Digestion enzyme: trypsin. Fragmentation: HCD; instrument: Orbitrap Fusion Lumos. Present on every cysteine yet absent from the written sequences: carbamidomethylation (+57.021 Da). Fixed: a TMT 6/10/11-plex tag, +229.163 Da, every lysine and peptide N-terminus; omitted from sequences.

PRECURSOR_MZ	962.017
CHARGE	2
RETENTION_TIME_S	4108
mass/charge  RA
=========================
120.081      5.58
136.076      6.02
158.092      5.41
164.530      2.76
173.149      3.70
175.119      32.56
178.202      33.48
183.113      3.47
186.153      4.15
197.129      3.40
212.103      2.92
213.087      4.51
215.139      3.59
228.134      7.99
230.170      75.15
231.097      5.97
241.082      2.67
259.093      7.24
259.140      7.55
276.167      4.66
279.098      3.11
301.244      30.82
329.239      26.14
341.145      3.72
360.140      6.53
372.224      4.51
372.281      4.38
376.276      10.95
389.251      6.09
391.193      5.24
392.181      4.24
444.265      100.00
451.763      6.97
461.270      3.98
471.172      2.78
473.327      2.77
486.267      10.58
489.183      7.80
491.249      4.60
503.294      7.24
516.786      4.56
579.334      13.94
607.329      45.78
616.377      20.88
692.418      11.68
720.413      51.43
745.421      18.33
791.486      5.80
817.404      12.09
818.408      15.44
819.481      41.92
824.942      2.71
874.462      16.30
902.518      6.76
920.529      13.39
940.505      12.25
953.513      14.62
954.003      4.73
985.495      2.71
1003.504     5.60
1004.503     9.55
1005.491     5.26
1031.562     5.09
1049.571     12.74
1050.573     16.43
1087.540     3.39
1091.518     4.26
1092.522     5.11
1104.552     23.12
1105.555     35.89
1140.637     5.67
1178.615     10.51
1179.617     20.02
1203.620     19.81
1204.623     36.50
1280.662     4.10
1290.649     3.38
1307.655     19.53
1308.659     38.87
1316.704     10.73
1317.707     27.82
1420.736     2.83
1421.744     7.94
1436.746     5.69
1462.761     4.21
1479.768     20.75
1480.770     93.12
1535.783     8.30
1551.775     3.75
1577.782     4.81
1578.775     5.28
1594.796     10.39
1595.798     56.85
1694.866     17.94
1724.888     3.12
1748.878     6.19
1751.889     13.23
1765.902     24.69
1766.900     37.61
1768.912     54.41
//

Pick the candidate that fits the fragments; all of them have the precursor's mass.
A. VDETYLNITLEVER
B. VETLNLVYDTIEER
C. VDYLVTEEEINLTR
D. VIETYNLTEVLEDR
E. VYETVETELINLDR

C fits best. Matched fragment ions of the b and y series: 5 for A, 3 for B, 23 for C, 3 for D and 3 for E.

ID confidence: 99%
Ions assigned: 444.27 is b2+, 230.17 is tag ion, 720.41 is b4+, 607.33 is b3+, 819.48 is b5+, 175.12 is y1+, 301.24 is a1+, 329.24 is b1+, 1104.55 is y9+, 616.38 is y5+, 1479.77 is y12+, 1203.62 is y10+, 1307.66 is b9+, 745.42 is y6+, 1050.57 is b7+ isotope, 874.46 is y7+, 579.33 is a3+, 920.53 is b6+, 1049.57 is b7+, 692.42 is a4+, 1316.70 is y11+, 486.27 is y4-NH3+, 1178.62 is b8+, 1594.80 is y13+, 228.13 is int(IN), 489.18 is int(TEEE), 259.14 is y2-NH3+, 503.29 is y4+, 259.09 is int(EE), 902.52 is b6-H2O+, 360.14 is int(TEE), 389.25 is y3+, 136.08 is imm(Y), 231.10 is int(TE), 791.49 is a5+, 1003.50 is y8+, 158.09 is y1-NH3+, 1578.78 is y13-NH3+ isotope, 1031.56 is b7-H2O+, 1577.78 is y13-NH3+, 276.17 is y2+, 491.25 is int(DYLV), 372.22 is y3-NH3+, 213.09 is int(TE-H2O), 392.18 is int(DYL), 215.14 is int(LT), 197.13 is int(LT-H2O), 279.10 is int(DY), 1420.74 is b10+, 985.50 is y8-H2O+, 241.08 is int(EE-H2O)